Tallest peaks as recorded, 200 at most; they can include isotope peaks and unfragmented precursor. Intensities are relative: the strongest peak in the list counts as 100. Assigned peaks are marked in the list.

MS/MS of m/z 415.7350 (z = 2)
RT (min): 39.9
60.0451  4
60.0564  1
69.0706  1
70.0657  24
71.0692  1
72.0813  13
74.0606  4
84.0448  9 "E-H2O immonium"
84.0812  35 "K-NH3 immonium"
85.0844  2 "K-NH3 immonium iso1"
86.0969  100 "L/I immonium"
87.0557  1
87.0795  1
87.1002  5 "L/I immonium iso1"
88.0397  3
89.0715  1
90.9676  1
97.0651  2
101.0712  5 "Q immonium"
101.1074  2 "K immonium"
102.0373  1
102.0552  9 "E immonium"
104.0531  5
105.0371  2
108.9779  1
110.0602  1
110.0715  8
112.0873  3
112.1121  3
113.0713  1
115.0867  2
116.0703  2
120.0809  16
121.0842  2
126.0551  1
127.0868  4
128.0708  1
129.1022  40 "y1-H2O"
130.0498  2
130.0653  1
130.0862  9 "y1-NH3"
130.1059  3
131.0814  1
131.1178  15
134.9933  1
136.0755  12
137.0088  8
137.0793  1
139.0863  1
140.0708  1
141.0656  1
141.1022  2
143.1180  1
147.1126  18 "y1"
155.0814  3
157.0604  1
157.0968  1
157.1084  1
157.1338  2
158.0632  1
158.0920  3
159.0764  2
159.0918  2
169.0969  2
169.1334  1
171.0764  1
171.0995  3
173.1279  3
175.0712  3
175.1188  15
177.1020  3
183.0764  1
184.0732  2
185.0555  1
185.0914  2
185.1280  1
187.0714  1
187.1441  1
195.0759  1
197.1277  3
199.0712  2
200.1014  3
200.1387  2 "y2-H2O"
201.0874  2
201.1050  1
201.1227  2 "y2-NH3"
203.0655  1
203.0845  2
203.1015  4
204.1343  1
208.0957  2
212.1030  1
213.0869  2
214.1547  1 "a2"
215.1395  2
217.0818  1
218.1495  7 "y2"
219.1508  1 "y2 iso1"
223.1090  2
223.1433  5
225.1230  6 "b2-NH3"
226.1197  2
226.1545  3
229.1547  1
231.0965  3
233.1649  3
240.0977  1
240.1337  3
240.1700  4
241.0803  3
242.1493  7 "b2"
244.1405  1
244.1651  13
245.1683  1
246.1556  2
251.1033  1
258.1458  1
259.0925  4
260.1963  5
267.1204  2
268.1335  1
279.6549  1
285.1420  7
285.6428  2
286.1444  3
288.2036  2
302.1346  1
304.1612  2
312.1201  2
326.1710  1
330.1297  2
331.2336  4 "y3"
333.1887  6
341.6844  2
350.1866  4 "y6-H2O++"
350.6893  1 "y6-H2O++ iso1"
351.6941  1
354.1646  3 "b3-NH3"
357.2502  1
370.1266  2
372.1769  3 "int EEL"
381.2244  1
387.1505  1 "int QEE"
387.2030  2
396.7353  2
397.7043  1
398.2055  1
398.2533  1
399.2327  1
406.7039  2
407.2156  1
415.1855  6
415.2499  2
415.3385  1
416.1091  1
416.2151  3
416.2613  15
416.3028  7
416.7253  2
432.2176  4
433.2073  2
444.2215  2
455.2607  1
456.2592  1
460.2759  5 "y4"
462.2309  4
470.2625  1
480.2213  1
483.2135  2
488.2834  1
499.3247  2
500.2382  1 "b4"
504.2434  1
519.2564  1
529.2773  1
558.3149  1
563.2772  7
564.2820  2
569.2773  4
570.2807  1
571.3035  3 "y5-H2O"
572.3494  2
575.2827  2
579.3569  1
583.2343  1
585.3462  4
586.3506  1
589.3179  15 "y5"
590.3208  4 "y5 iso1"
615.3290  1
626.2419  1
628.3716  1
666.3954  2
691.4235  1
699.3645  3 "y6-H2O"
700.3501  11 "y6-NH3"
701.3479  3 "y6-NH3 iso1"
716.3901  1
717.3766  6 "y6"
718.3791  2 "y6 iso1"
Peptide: LQEELAK
Probability correct: 0.98
Other contenders: none
Modified residues: none; Molecular formula: C36H63N9O13; Calculated monoisotopic mass: 829.4545 Da; Precursor mass error: +1.1 ppm

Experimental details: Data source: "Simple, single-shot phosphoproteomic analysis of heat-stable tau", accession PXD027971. The study's record names Macaca mulatta and Rattus norvegicus. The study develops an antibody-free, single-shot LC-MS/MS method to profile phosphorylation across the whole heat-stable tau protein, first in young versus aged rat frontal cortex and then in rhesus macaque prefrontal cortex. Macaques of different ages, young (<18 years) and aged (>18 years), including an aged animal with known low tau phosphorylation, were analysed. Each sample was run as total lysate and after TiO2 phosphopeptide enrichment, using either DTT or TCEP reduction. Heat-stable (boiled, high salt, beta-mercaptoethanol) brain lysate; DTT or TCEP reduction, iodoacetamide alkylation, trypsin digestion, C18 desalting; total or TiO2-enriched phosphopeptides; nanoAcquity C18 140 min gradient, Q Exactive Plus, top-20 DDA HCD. Conditions of this sample: material: dorsolateral prefrontal cortex; time: 25.3 years of age; age group: aged; extract: heat-stable fraction, total lysate (unenriched). Proteolysis: trypsin.